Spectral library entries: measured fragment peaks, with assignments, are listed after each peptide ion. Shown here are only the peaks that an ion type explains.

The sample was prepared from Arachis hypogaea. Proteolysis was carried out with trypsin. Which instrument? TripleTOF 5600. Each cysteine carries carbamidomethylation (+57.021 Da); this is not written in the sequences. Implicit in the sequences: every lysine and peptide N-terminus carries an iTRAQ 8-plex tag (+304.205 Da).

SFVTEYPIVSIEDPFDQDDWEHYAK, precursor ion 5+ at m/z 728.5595
  110.0710, 13.1 [imm H]
  136.0757, 63.5 [imm Y]
  173.1281, 21.2 [int. VT-CO]
  183.1491, 52.3 [int. PI-CO]
  201.1235, 11.3 [int. VT]
  211.1439, 45.0 [int. PI]
  310.2138, 19.0 [int. PIV]
  360.1584, 18.2 [int. DPF]
  392.2429, 32.3 [b1]
  397.2452, 15.0 [int. PIVS]
  451.3185, 34.2 [y1]
  511.3089, 12.5 [a2]
  521.2991, 22.2 [b2-H2O]
  522.3526, 48.9 [y2]
  539.3140, 67.9 [b2]
  638.3829, 60.8 [b3]
  685.4138, 26.4 [y3]
  721.4147, 49.2 [b4-H2O]
  739.4243, 28.2 [b4]
  822.4905, 17.7 [y4]
  850.4552, 11.8 [b5-H2O]
  868.4643, 100.0 [b5]
  927.9390, 24.8 [y12 2+]
  1031.5410, 39.5 [b6]
  1367.6360, 11.5 [y8]
  1610.7168, 26.4 [y10]
  1757.8204, 11.8 [y11]
  1854.8604, 11.1 [y12]
Estimated confidence: 99%

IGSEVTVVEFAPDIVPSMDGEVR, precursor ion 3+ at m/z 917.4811
  175.1169, 37.3 [y1]
  418.2897, 59.3 [b1]
  460.2486, 66.4 [y4]
  691.3945, 62.5 [b4]
  790.4515, 47.5 [b5]
  873.3754, 31.4 [y8-NH3]
  873.5015, 66.0 [b6-H2O]
  890.3932, 83.0 [y8]
  891.4840, 33.2 [b6]
  972.5839, 28.2 [b7-H2O]
  989.4597, 53.9 [y9]
  990.5588, 100.0 [b7]
  1089.6515, 68.1 [b8]
  1102.5625, 25.9 [y10]
  1218.6857, 47.3 [b9]
  1314.6089, 63.5 [y12]
Estimated confidence: 99%